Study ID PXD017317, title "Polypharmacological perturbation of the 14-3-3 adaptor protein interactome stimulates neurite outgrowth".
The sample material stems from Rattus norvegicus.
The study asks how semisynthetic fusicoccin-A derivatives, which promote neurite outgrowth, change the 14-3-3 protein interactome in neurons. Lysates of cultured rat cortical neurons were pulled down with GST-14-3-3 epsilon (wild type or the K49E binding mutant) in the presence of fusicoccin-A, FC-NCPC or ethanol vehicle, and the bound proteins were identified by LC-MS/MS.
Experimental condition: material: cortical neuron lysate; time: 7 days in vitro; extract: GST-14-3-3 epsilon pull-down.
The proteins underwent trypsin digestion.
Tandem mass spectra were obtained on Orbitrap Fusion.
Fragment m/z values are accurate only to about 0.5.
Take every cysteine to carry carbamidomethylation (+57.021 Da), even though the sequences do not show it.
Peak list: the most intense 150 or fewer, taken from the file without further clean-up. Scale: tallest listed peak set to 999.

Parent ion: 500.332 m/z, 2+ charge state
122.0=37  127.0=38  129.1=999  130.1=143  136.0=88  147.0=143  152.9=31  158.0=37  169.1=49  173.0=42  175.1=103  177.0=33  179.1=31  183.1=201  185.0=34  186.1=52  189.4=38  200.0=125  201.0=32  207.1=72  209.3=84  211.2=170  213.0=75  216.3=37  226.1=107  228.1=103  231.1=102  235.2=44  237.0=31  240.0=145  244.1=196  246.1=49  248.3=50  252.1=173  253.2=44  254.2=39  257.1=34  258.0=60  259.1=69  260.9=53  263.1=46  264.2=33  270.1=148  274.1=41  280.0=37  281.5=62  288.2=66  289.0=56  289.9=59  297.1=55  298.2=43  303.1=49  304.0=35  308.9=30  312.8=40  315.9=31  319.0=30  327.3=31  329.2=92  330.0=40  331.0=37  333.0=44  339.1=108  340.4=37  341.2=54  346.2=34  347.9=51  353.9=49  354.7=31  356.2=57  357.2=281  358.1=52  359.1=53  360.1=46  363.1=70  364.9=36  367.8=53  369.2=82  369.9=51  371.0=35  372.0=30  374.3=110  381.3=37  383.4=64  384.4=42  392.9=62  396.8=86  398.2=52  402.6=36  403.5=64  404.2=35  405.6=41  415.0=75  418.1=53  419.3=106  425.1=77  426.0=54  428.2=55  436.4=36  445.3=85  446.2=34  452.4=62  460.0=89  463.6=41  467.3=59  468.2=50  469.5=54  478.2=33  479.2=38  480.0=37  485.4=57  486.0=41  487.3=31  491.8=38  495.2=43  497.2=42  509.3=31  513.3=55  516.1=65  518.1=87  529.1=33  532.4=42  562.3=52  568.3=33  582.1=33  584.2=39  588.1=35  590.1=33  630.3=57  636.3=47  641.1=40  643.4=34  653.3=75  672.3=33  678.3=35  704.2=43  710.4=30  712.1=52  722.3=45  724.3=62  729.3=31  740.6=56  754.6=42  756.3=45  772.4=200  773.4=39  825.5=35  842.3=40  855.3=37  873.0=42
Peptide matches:
#1 KVTSVKPLK (confidence 98%)
PTMs: none
Elemental formula: C46H86N12O12
Theoretical neutral mass: 998.6488 Da
Matched intensity: 22%
Bond coverage: 4 of 8
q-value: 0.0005
Source protein: Protein FAM110B (Fam110b, Q5BJX5)
Species: Rattus norvegicus
Order taken from the database: K1-V2, S4-K6, P7-L8
Marked peaks: y1 (147.0) | y3 (357.2) | y7 (772.4) | b2 (228.1) | b3 (329.2) | b6 (643.4) | y1-H2O (129.1) | b2-NH3 (211.2) | b4-H2O (398.2) | y3 M+1 (358.1) | y7 M+1 (773.4)